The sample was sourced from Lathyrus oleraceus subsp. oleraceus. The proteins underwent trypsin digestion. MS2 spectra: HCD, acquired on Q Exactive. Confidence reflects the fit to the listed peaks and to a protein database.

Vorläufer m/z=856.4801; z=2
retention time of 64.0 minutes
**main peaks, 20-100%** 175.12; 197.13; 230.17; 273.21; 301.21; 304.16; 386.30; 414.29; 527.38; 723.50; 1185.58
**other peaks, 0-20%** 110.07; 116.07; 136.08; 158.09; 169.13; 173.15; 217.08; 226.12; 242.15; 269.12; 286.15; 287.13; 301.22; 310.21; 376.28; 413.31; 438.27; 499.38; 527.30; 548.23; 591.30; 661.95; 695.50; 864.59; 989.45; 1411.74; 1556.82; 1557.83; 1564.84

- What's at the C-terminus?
  That is arginine (R).

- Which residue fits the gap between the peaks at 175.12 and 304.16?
  That is a gap of 129.04, so it matches glutamate (E) (residue mass 129.04).

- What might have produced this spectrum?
  (tmt)-AILPVLQAEEDER
Assignment confidence: 0.99

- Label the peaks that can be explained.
  - 301.21: b1
- 230.17: cleaved tag
- 304.16: y2
- 414.29: b2
- 175.12: y1
- 527.38: b3
- 273.21: a1
- 386.30: a2
- 723.50: b5
- 197.13: internal PV
- 1185.58: y10
- 169.13: internal PV-CO
- 310.21: internal LPV
- 287.13: y2-NH3
- 438.27: internal PVLQ
- 158.09: y1-NH3
- 548.23: y4
- 499.38: a3
- 1411.74: y12
- 286.15: y2-H2O
- 242.15: internal LQ
- 695.50: a5
- 989.45: y8

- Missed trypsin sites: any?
  Missed cleavages: none.

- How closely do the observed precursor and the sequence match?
  Calculated m/z 856.4750 implies an error of +5.9 ppm.

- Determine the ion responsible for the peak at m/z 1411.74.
  m/z 1411.74 corresponds to y12, i.e. the last 12 residues (ILPVLQAEEDER), charge 1+.

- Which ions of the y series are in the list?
  y1, y2, y4, y8, y10 and y12.